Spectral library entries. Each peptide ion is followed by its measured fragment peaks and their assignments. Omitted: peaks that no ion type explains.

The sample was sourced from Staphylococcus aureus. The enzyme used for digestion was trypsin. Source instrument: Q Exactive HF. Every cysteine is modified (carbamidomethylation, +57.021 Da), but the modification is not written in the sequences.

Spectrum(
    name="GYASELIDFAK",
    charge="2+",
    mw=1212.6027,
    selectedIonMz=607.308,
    peakList=[(84.045, 1, "imm E-18"), (84.081, 7, "imm K-17"), (86.097, 15, "imm L/I"), (102.055, 4, "imm E"), (120.081, 14, "imm F"), (129.102, 9, "y1-18"), (130.086, 6, "y1-17"), (131.082, 3, "int AS-28"), (136.076, 70, "imm Y"), (141.066, 3, "int AS-18"), (147.113, 13, "y1"), (159.076, 5, "int AS"), (189.087, 3, "int SE-28"), (191.118, 1, "int FA-28"), (193.097, 100, "a2"), (199.071, 2, "int SE-18"), (199.180, 3, "int LI-28"), (200.139, 3, "y2-18"), (201.123, 1, "y2-17"), (207.113, 2, "int YA-28"), (215.139, 3, "int EL-28"), (217.082, 10, "int SE"), (218.150, 11, "y2"), (219.113, 2, "int FA"), (221.092, 39, "b2"), (227.175, 3, "int LI"), (229.118, 4, "int ID"), (235.108, 5, "int YA"), (243.134, 3, "int EL"), (263.103, 6, "int DF"), (270.108, 8, "int ASE-18"), (288.119, 7, "int ASE"), (292.129, 6, "b3"), (312.155, 2, "int SEL-18"), (330.165, 9, "int SEL"), (334.140, 3, "int DFA"), (342.202, 7, "int LID"), (365.218, 18, "y3"), (376.186, 4, "int IDF"), (401.202, 5, "int ASEL"), (443.248, 1, "int SELI"), (447.224, 2, "int IDFA"), (453.233, 2, "y8-17(2+)"), (471.247, 1, "int ELID"), (480.245, 16, "y4"), (593.330, 10, "y5"), (706.413, 9, "y6"), (817.444, 2, "y7-18"), (835.457, 3, "y7"), (922.487, 7, "y8"), (993.525, 5, "y9")]
)
Confidence in the match: 0.99

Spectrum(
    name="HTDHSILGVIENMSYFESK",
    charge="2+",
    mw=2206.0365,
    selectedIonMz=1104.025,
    peakList=[(215.139, 24, "int IE-28"), (216.134, 20, "y2-18"), (225.098, 21, "int HS"), (234.145, 100, "y2"), (239.114, 53, "b2"), (243.134, 15, "int IE"), (244.093, 15, "int EN"), (253.093, 19, "int DH"), (277.118, 23, "int FE"), (336.130, 22, "b3-18"), (345.177, 54, "y3-18"), (354.141, 60, "b3"), (357.177, 18, "int IEN"), (363.187, 35, "y3"), (463.204, 26, "a4"), (480.749, 24, "b9(2+)"), (491.199, 53, "b4"), (510.256, 78, "y4"), (537.289, 15, "b10(2+)"), (560.220, 54, "b5-18"), (578.231, 48, "b5"), (601.812, 26, "b11(2+)"), (658.833, 42, "b12(2+)"), (663.321, 35, "a6"), (691.316, 56, "b6"), (724.357, 23, "b13(2+)"), (750.352, 19, "y13-17(2+)"), (758.864, 27, "y13(2+)"), (760.351, 61, "y6"), (776.403, 22, "a7"), (786.387, 27, "b7-18"), (804.398, 63, "b7"), (843.412, 18, "b8-18"), (861.422, 48, "b8"), (891.389, 24, "y7"), (932.495, 30, "a9"), (942.482, 25, "b9-18"), (960.490, 96, "b9"), (1005.434, 30, "y8"), (1073.573, 44, "b10"), (1134.478, 30, "y9"), (1202.621, 27, "b11"), (1247.563, 28, "y10"), (1316.665, 20, "b12"), (1403.653, 57, "y12"), (1447.696, 16, "b13"), (1516.730, 49, "y13"), (1716.854, 15, "y15")]
)
Confidence in the match: 0.99